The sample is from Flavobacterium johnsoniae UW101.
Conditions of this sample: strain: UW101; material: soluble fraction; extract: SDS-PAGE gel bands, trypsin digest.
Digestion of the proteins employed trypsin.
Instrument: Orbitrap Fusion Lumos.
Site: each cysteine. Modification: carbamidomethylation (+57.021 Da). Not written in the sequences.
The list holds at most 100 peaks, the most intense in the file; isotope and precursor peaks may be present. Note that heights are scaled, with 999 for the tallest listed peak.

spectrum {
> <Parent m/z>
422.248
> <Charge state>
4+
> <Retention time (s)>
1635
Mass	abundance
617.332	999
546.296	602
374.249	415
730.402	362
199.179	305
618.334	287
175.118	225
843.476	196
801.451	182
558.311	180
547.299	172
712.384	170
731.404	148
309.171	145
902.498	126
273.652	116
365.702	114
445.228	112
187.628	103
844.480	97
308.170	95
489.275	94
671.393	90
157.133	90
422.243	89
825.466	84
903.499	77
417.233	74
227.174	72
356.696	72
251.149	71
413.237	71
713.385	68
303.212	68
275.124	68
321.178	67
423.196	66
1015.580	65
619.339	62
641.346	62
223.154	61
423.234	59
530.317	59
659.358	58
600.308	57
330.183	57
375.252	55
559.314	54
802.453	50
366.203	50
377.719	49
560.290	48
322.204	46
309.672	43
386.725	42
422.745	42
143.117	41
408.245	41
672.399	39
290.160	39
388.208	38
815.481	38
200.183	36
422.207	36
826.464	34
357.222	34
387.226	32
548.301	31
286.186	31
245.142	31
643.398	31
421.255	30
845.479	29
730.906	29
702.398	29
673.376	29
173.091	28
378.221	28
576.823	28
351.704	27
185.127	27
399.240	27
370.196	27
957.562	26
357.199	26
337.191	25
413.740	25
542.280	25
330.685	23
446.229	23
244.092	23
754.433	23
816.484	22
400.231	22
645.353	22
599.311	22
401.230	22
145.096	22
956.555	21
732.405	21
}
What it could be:
- ILGLHHITAIAGDAKR	0.99
Monoisotopic mass: 1684.9737 Da
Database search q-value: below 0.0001
Taxon: Flavobacterium johnsoniae
Stretches of unproven order: G3-L4
Peak assignments:
145.096 → internal-TA-CO
157.133 → internal-AI-CO
173.091 → internal-TA
175.118 → y1
185.127 → internal-AI
187.628 → y3^2
199.179 → a2
200.183 → a2 M+1
223.154 → internal-LH-CO
227.174 → b2
244.092 → internal-AGD
245.142 → y4^2
251.149 → internal-LH
273.652 → y5^2
275.124 → internal-HH
286.186 → y2-NH3
303.212 → y2
308.170 → internal-GLH
309.171 → y6^2
309.672 → y6^2 M+1
357.222 → b10^3
374.249 → y3
375.252 → y3 M+1
388.208 → internal-LHH
421.255 → internal-LGLH
423.234 → internal-HITA
445.228 → internal-GLHH
446.229 → internal-GLHH M+1
489.275 → y4
546.296 → y5
547.299 → y5 M+1
548.301 → y5 M+2
576.823 → y11^2
600.308 → y6-NH3
617.332 → y6
618.334 → y6 M+1
619.339 → y6 M+2
643.398 → a6
645.353 → y12^2
671.393 → b6
672.399 → b6 M+1
730.402 → y14^2
730.906 → y14^2 M+1
801.451 → y8
802.453 → y8 M+1
902.498 → y9
903.499 → y9 M+1
956.555 → b9
1015.580 → y10